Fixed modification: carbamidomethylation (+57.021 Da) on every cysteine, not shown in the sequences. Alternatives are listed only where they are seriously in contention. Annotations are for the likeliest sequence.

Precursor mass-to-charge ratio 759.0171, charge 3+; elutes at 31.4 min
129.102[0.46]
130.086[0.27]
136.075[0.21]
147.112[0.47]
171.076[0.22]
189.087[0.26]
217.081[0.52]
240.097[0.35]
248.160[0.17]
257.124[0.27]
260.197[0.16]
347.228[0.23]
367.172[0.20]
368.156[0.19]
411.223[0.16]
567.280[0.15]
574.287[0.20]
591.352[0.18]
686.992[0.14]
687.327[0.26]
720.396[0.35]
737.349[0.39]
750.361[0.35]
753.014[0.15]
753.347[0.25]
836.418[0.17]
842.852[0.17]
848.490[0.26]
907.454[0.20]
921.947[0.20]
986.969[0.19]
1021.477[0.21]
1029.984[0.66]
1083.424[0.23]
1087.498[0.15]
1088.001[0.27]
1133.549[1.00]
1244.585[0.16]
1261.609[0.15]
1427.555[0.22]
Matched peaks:
| m/z | ion |
|---|---|
| 129.102 | y1-H2O |
| 130.086 | y1-NH3 |
| 136.075 | imm(Y) |
| 147.112 | y1 |
| 189.087 | a2 |
| 217.081 | b2 |
| 260.197 | y2 |
| 347.228 | y3 |
| 591.352 | y5 |
| 686.992 | y17^3+ |
| 687.327 | y17^3+ iso1 |
| 720.396 | y6 |
| 753.014 | parent-H2O^3+ |
| 753.347 | parent-NH3^3+ |
| 842.852 | b14^2+ |
| 848.490 | y7 |
| 921.947 | y15^2+ |
| 1021.477 | y17-NH3^2+ |
| 1029.984 | y17^2+ |
| 1083.424 | b9 |
| 1087.498 | y18^2+ |
| 1088.001 | y18^2+ iso1 |
| 1427.555 | b12 |
Top hit: TN[Deamidated]SESDREYTNEKELMSLK (prob. 99%)
Modifications: deamidation on N2
Molecular formula: C93H151N25O39S
Theoretical neutral mass: 2274.0322 Da
Error: -1.2 ppm
Intensity explained: 58%
Backbone bonds with an ion: 10 of 18
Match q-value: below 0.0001
Order not shown by the fragments: S3-E4, S5-Y9, T10-E12, L15-M16

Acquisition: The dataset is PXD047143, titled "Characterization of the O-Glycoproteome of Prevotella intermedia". The sample was taken from Prevotella intermedia ATCC 25611 = DSM 20706. Experimental condition: strain: ATCC 25611. Proteins were digested with trypsin. Source instrument: Orbitrap Fusion Lumos.